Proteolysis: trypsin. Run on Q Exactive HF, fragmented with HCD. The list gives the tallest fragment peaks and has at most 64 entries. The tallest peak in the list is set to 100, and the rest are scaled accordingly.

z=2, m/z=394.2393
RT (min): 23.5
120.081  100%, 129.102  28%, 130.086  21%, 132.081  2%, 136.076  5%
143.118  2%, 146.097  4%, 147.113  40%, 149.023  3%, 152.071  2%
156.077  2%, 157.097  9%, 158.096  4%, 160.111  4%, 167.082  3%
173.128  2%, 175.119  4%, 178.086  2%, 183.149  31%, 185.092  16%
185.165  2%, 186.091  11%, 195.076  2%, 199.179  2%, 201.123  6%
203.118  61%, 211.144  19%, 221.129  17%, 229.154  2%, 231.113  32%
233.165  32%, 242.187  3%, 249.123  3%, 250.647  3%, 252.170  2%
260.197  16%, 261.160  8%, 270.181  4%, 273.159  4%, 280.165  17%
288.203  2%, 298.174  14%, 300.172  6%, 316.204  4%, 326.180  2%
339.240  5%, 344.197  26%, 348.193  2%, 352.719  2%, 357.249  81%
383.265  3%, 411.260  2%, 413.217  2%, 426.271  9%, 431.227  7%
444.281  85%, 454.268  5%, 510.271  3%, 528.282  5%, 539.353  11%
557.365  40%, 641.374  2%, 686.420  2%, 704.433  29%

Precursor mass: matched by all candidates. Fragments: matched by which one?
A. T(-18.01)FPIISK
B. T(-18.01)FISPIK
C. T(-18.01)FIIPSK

It is B, T(-18.01)FISPIK. Totals of matched b and y ions: 6 for A, 11 for B and 8 for C.

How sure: probable
Assignments: 120.081 imm. F, 129.102 y1-H2O, 130.086 y1-NH3, 147.113 y1, 157.097 int SP-CO, 167.082 int SP-H2O, 173.128 int IS-CO, 183.149 int PI-CO, 185.092 int SP, 201.123 int IS, 203.118 a2, 211.144 int PI, 231.113 b2, 233.165 int FI-CO, 242.187 y2-H2O, 260.197 y2, 261.160 int FI, 270.181 y5-H2O²⁺, 280.165 int ISP-H2O, 298.174 int ISP, 316.204 a3, 339.240 y3-H2O, 344.197 b3, 348.193 int FIS, 352.719 y6²⁺, 357.249 y3, 411.260 int ISPI, 413.217 b4-H2O, 426.271 y4-H2O, 431.227 b4, 444.281 y4, 510.271 b5-H2O, 528.282 b5, 539.353 y5-H2O, 557.365 y5, 686.420 y6-H2O, 704.433 y6